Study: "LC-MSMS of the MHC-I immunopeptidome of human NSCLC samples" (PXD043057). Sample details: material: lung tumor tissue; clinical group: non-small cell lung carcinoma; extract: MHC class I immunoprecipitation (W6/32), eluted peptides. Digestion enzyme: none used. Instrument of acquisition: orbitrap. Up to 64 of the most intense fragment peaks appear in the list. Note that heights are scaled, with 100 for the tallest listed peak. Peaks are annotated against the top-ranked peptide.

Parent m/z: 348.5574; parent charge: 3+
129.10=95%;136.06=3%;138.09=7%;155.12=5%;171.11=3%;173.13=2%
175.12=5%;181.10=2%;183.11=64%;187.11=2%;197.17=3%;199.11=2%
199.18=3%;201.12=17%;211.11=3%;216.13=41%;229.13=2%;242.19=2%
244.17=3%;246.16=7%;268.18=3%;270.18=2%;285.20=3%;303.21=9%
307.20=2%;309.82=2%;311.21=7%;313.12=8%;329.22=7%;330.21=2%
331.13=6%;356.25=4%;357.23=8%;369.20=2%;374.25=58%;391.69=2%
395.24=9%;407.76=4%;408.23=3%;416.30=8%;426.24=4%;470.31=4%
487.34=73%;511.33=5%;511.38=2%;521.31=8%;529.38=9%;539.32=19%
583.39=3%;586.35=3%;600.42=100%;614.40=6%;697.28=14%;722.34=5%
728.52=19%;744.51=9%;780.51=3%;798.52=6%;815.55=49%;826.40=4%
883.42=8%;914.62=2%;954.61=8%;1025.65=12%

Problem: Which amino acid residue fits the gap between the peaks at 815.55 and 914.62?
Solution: The distance between the peaks is 99.07, which fits the residue mass of valine (V), 99.07.

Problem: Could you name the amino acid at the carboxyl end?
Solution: That is alanine (A).

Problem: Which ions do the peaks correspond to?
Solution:
- 187.11: VS internal
- 201.12: a2
- 211.11: b2-H2O
- 216.13: SK internal
- 229.13: y2-NH3
- 242.19: KI internal
- 244.17: y4(2+)
- 246.16: y2
- 285.20: KR internal
- 311.21: SKI-H2O internal
- 329.22: SKI internal
- 356.25: y6-NH3(2+)
- 357.23: y3-NH3
- 374.25: y3
- 426.24: b4-H2O
- 470.31: y4-NH3
- 487.34: y4
- 511.38: IIKR internal
- 539.32: b5-H2O
- 583.39: y5-NH3
- 600.42: y5
- 728.52: y6
- 780.51: b7-H2O
- 798.52: b7
- 815.55: y7
- 914.62: y8
- 954.61: b8

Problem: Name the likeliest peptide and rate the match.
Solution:
1. EVSKIIKRA 0.99

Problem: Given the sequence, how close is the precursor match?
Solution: The calculated m/z equals 348.5572; accordingly, the error equals +0.5 ppm.

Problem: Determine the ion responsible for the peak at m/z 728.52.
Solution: The peak at m/z 728.52 belongs to y6, i.e. the last 6 residues (KIIKRA), charge 1+.

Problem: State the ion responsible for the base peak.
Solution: m/z 600.42 is labelled y5, which refers to the last 5 residues (IIKRA), charge 1+.